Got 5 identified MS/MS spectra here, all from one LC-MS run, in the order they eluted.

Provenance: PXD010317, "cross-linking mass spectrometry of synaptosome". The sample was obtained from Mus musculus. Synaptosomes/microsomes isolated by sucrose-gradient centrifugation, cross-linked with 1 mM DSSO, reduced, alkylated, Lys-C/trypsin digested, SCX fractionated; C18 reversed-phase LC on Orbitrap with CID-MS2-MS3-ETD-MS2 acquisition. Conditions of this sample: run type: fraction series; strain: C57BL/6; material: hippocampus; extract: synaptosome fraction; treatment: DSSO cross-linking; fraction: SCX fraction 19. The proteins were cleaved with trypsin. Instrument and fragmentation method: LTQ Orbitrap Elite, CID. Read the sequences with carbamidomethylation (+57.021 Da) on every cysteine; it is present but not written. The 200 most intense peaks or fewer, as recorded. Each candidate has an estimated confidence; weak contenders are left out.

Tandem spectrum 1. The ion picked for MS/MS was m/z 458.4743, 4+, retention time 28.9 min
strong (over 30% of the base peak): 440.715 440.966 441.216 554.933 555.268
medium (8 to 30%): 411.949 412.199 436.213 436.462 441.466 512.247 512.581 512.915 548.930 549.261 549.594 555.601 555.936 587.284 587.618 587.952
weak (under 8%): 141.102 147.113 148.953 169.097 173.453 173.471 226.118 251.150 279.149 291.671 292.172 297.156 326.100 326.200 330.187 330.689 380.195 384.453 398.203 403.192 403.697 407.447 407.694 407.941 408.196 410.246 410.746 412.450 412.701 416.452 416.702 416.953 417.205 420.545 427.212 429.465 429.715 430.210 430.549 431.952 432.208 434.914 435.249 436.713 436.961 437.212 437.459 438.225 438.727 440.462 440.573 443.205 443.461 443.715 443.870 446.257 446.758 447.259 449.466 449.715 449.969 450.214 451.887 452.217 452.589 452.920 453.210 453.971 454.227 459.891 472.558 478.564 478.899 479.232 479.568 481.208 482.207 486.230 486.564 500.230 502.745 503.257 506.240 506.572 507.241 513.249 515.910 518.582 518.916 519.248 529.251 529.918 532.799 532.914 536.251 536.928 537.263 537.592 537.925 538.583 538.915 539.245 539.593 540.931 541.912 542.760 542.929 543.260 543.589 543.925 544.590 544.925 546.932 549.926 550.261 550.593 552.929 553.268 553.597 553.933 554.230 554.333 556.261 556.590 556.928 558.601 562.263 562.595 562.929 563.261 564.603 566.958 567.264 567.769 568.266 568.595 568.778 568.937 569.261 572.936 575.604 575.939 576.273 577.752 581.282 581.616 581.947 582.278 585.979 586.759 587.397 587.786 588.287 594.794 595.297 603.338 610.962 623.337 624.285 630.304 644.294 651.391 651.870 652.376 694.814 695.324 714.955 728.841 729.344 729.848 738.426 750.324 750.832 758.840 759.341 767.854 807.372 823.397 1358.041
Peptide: APQTGSREETDRAGPMK
Confidence: 0.99
Monoisotopic mass: 1829.8690 Da; Bonds covered: 13 of 16
Peak annotations: 141.102 [a2]; 147.113 [y1]; 169.097 [b2]; 226.118 [int AGP]; 297.156 [b3]; 330.187 [y6++]; 330.689 [y6++ M+1]; 380.195 [b4-H2O]; 398.203 [b4]; 416.452 [y15++++]; 416.702 [y15++++ M+1]; 416.953 [y15++++ M+2]; 417.205 [y15++++ M+3]; 430.549 [y11+++]; 438.225 [y8++]; 438.727 [y8++ M+1]; 440.715 [y16++++]; 440.966 [y16++++ M+1]; 441.216 [y16++++ M+2]; 441.466 [y16++++ M+3]; 453.971 [precursor-H2O++++]; 454.227 [precursor-H2O++++ M+1]; 478.564 [y13+++]; 478.899 [y13+++ M+1]; 479.232 [y13+++ M+2]; 479.568 [y13+++ M+3]; 486.230 [b14+++]; 486.564 [b14+++ M+1]; 502.745 [y9++]; 512.247 [y14+++]; 512.581 [y14+++ M+1]; 512.915 [y14+++ M+2]; 513.249 [y14+++ M+3]; 518.582 [b15+++]; 518.916 [b15+++ M+1]; 519.248 [b15+++ M+2]; 529.251 [b10++]; 554.933 [y15+++]; 555.268 [y15+++ M+1]; 555.601 [y15+++ M+2]; 555.936 [y15+++ M+3]; 562.263 [b16+++]; 562.595 [b16+++ M+1]; 562.929 [b16+++ M+2]; 563.261 [b16+++ M+3]; 567.264 [y10++]; 567.769 [y10++ M+1]; 577.752 [b11-H2O++]; 586.759 [b11++]; 587.284 [y16+++]; 587.618 [y16+++ M+1]; 587.952 [y16+++ M+2]; 588.287 [y16+++ M+3]; 610.962 [precursor+++]; 728.841 [b14++]; 729.344 [b14++ M+1]; 729.848 [b14++ M+2]

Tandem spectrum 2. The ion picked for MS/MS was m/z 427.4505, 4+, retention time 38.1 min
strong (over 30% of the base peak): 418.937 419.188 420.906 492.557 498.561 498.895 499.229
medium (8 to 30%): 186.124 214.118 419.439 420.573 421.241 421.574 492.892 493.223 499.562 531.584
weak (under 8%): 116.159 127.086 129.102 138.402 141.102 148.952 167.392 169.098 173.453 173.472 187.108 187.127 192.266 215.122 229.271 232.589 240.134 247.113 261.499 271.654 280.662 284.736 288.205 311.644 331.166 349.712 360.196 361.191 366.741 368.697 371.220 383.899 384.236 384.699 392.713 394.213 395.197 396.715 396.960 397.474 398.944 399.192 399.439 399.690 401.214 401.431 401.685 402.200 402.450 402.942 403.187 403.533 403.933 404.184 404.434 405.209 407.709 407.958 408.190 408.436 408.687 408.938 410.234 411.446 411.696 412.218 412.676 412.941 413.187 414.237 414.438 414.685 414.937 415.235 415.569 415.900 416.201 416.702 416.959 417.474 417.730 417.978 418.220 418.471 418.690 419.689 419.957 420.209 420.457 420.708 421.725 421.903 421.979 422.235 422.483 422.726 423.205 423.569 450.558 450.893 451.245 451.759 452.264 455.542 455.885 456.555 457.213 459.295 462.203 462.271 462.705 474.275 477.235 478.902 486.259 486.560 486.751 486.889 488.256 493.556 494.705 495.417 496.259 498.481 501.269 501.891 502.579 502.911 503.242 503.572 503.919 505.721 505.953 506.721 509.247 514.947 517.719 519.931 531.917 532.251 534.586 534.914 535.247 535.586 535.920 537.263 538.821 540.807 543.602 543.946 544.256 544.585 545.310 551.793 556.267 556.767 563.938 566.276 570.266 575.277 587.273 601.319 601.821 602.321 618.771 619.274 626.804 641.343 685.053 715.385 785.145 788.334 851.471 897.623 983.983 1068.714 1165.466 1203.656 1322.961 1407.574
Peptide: NVEKPESVSDHM[Oxidation]YR
Confidence: 0.99
Monoisotopic mass: 1705.7730 Da; Bonds covered: 10 of 13
Peak annotations: 186.124 [a2]; 187.127 [a2 M+1]; 214.118 [b2]; 215.122 [b2 M+1]; 311.644 [y4++]; 408.190 [b11+++]; 412.676 [y6++]; 455.542 [y11+++]; 457.213 [b12+++]; 462.203 [y7++]; 462.705 [y7++ M+1]; 477.235 [b9-NH3++]; 498.561 [y12+++]; 498.895 [y12+++ M+1]; 499.229 [y12+++ M+2]; 499.562 [y12+++ M+3]; 505.721 [y8++]; 531.584 [y13+++]; 531.917 [y13+++ M+1]; 532.251 [y13+++ M+2]; 618.771 [y10++]; 619.274 [y10++ M+1]

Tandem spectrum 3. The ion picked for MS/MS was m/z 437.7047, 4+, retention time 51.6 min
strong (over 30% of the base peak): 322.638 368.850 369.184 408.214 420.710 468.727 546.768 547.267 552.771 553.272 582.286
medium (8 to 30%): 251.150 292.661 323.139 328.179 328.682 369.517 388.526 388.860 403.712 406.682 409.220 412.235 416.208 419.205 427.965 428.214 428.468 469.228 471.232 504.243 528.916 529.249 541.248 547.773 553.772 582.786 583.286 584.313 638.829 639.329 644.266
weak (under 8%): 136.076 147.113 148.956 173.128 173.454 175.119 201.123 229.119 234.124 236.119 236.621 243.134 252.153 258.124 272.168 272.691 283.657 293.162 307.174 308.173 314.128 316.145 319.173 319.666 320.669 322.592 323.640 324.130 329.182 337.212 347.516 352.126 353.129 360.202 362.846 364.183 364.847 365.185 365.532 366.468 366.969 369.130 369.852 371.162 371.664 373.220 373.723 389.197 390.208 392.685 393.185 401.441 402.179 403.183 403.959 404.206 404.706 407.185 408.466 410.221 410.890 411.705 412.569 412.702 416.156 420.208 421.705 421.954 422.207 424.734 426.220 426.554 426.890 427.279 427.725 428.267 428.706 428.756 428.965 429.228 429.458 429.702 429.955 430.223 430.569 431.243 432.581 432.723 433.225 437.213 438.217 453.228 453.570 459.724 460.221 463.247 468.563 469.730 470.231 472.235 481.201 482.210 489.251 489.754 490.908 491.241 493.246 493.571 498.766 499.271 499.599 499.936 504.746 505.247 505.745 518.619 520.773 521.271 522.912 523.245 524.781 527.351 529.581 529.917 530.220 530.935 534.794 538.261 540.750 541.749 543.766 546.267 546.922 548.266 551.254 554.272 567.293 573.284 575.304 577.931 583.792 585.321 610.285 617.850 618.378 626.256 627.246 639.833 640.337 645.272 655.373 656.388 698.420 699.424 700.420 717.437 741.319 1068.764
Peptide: YDHLDPAEM[Oxidation]ERVEK
Confidence: 0.99
Monoisotopic mass: 1746.7883 Da; Bonds covered: 8 of 13
Peak annotations: 136.076 [Imm-Y]; 147.113 [y1]; 322.638 [b5++]; 323.139 [b5++ M+1]; 323.640 [b5++ M+2]; 368.850 [y9+++]; 369.184 [y9+++ M+1]; 369.517 [y9+++ M+2]; 369.852 [y9+++ M+3]; 371.162 [b6++]; 371.664 [b6++ M+1]; 404.206 [y6++]; 404.706 [y6++ M+1]; 406.682 [b7++]; 407.185 [b7++ M+1]; 416.156 [b3]; 421.705 [precursor-CH4SO++++]; 421.954 [precursor-CH4SO++++ M+1]; 422.207 [precursor-CH4SO++++ M+2]; 459.724 [y7-H2O++]; 460.221 [y7-H2O++ M+1]; 468.727 [y7++]; 469.228 [y7++ M+1]; 469.730 [y7++ M+2]; 470.231 [y7++ M+3]; 481.201 [int DHLD]; 504.243 [y8++]; 504.746 [y8++ M+1]; 505.247 [y8++ M+2]; 505.745 [y8++ M+3]; 520.773 [y9-CH4SO++]; 521.271 [y9-CH4SO++ M+1]; 528.916 [y13+++]; 529.249 [y13+++ M+1]; 529.581 [y13+++ M+2]; 529.917 [y13+++ M+3]; 543.766 [y9-H2O++]; 552.771 [y9++]; 553.272 [y9++ M+1]; 553.772 [y9++ M+2]; 554.272 [y9++ M+3]; 610.285 [y10++]; 626.256 [b5-H2O]; 644.266 [b5]; 645.272 [b5 M+1]; 741.319 [b6]

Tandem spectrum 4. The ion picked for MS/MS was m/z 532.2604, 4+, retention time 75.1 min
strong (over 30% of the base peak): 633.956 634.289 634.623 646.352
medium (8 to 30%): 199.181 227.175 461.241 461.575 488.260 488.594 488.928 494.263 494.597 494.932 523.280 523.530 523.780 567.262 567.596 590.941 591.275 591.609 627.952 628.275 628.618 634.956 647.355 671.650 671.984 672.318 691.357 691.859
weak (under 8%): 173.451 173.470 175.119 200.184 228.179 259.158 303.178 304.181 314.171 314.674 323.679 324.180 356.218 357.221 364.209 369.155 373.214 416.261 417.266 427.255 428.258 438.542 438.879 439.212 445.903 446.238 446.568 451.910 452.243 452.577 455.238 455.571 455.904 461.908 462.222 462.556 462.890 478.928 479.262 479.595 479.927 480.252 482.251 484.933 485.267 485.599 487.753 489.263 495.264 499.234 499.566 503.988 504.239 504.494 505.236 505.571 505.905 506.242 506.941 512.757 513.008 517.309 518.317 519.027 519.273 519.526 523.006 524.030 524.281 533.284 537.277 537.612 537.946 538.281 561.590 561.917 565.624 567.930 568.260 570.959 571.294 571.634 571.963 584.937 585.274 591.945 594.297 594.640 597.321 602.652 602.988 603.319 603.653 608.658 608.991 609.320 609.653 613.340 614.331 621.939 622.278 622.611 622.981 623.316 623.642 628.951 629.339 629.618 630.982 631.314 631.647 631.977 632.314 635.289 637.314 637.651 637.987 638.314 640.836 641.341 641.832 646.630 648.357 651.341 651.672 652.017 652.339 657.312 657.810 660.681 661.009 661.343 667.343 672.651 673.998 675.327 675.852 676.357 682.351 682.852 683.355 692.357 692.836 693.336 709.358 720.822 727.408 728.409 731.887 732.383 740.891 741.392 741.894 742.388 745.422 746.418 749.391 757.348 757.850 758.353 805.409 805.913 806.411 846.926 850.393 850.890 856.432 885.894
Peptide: ILEAWEANDHTQAAGGMRR
Confidence: 0.90
Monoisotopic mass: 2125.0123 Da; Bonds covered: 8 of 18
Peak annotations: 175.119 [y1]; 199.181 [a2]; 200.184 [a2 M+1]; 227.175 [b2]; 228.179 [b2 M+1]; 314.171 [int LEA]; 356.218 [b3]; 357.221 [b3 M+1]; 427.255 [b4]; 428.258 [b4 M+1]; 438.542 [y12+++]; 438.879 [y12+++ M+1]; 439.212 [y12+++ M+2]; 462.222 [y13+++]; 462.556 [y13+++ M+1]; 462.890 [y13+++ M+2]; 503.988 [y18++++]; 504.239 [y18++++ M+1]; 504.494 [y18++++ M+2]; 505.236 [y14+++]; 505.571 [y14+++ M+1]; 505.905 [y14+++ M+2]; 506.242 [y14+++ M+3]; 567.262 [y15+++]; 567.596 [y15+++ M+1]; 567.930 [y15+++ M+2]; 568.260 [y15+++ M+3]; 590.941 [y16+++]; 591.275 [y16+++ M+1]; 591.609 [y16+++ M+2]; 591.945 [y16+++ M+3]; 613.340 [b5]; 633.956 [y17+++]; 634.289 [y17+++ M+1]; 634.623 [y17+++ M+2]; 634.956 [y17+++ M+3]; 657.312 [y12++]; 657.810 [y12++ M+1]; 671.650 [y18+++]; 671.984 [y18+++ M+1]; 672.318 [y18+++ M+2]; 672.651 [y18+++ M+3]; 757.348 [y14++]; 757.850 [y14++ M+1]; 758.353 [y14++ M+2]; 850.393 [y15++]; 850.890 [y15++ M+1]

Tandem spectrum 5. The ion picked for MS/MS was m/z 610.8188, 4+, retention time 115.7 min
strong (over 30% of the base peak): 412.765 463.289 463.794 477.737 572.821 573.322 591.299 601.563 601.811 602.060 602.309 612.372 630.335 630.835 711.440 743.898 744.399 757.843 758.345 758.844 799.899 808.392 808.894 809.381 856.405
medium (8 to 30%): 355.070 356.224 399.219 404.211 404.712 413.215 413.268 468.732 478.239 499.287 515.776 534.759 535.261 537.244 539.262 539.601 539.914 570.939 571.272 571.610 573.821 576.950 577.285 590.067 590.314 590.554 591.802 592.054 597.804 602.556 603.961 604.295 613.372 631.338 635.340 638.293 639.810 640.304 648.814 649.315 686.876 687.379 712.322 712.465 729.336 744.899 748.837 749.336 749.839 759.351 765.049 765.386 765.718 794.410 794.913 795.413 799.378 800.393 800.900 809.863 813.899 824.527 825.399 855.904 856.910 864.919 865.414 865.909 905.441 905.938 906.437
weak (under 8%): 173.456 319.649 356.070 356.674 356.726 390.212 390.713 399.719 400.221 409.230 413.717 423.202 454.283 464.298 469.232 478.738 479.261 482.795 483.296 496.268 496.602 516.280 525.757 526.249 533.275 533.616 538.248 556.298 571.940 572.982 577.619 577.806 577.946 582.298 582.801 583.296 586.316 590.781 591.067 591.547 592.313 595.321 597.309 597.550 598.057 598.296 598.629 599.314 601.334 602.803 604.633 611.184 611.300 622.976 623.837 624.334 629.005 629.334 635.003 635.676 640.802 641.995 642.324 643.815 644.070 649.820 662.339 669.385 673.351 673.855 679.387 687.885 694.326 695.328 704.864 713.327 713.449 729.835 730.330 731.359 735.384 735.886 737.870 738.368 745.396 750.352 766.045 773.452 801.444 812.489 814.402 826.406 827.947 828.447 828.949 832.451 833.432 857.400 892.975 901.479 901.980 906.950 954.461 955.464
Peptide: QRYYTIENLDPSSHYVITLK
Confidence: 0.90
Monoisotopic mass: 2439.2434 Da; Bonds covered: 7 of 19
Peak annotations: 356.674 [b5++]; 404.211 [b6-H2O++]; 404.712 [b6-H2O++ M+1]; 413.215 [b6++]; 413.717 [b6++ M+1]; 468.732 [b7-H2O++]; 469.232 [b7-H2O++ M+1]; 477.737 [b7++]; 478.239 [b7++ M+1]; 478.738 [b7++ M+2]; 496.268 [y13+++]; 496.602 [y13+++ M+1]; 525.757 [b8-H2O++]; 526.249 [b8-NH3++]; 534.759 [b8++]; 535.261 [b8++ M+1]; 572.821 [y10++]; 573.322 [y10++ M+1]; 573.821 [y10++ M+2]; 582.298 [b9-H2O++]; 582.801 [b9-H2O++ M+1]; 591.299 [b9++]; 591.802 [b9++ M+1]; 630.335 [y11++]; 630.835 [y11++ M+1]; 631.338 [y11++ M+2]; 639.810 [b10-H2O++]; 640.304 [b10-NH3++]; 640.802 [b10-NH3++ M+1]; 648.814 [b10++]; 649.315 [b10++ M+1]; 649.820 [b10++ M+2]; 686.876 [y12++]; 687.379 [y12++ M+1]; 687.885 [y12++ M+2]; 694.326 [b5-H2O]; 695.328 [b5-H2O M+1]; 735.384 [y13-NH3++]; 735.886 [y13-NH3++ M+1]; 743.898 [y13++]; 744.399 [y13++ M+1]; 744.899 [y13++ M+2]; 745.396 [y13++ M+3]; 765.386 [b19+++]; 765.718 [b19+++ M+1]; 799.899 [y14-NH3++]; 808.392 [b6-NH3]; 954.461 [b7]; 955.464 [b7 M+1]